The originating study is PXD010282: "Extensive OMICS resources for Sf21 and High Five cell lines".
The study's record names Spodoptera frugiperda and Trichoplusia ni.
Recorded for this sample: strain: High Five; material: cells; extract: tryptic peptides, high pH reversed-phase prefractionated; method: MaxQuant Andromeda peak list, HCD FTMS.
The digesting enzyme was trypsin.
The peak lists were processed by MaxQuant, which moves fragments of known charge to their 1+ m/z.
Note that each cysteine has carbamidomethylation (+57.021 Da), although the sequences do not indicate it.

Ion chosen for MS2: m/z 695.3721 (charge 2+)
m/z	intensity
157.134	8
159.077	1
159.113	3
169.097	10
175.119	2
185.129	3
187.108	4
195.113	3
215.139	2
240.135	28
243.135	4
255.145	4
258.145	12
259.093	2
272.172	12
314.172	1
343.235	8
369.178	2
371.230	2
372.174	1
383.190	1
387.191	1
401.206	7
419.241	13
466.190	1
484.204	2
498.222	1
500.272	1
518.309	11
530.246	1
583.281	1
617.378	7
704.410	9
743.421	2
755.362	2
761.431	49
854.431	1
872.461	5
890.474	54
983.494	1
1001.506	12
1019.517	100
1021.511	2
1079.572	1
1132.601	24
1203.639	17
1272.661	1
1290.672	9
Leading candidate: VSAIEEGSVVFPR, probability 99%
Mods: none | Formula: C62H100N16O20 | Monoisotopic mass: 1388.7300 Da | Share of listed intensity explained: 96% | Cleavages seen: 12 of 12
Ion assignments: y1 = 175.119 | y2 = 272.172 | y3 = 419.241 | y4 = 518.309 | y5 = 617.378 | y6 = 704.410 | y7 = 761.431 | y8 = 890.474 | y9 = 1019.517 | y10 = 1132.601 | y11 = 1203.639 | y12 = 1290.672 | b2 = 187.108 | b3 = 258.145 | b4 = 371.230 | b5 = 500.272 | y2-17 = 255.145 | y7-18 = 743.421 | y8-18 = 872.461 | y9-18 = 1001.506 | y12-18 = 1272.661 | b2-18 = 169.097 | b3-18 = 240.135 | b8-18 = 755.362 | b9-18 = 854.431 | a2 = 159.113 | a4 = 343.235 | internal AI-28 = 157.134 | internal SA = 159.077 | internal AI = 185.129 | internal IE-28 = 215.139 | internal IE = 243.135 | internal EE = 259.093 | internal AIE = 314.172 | internal IEE = 372.174 | internal SAIE = 401.206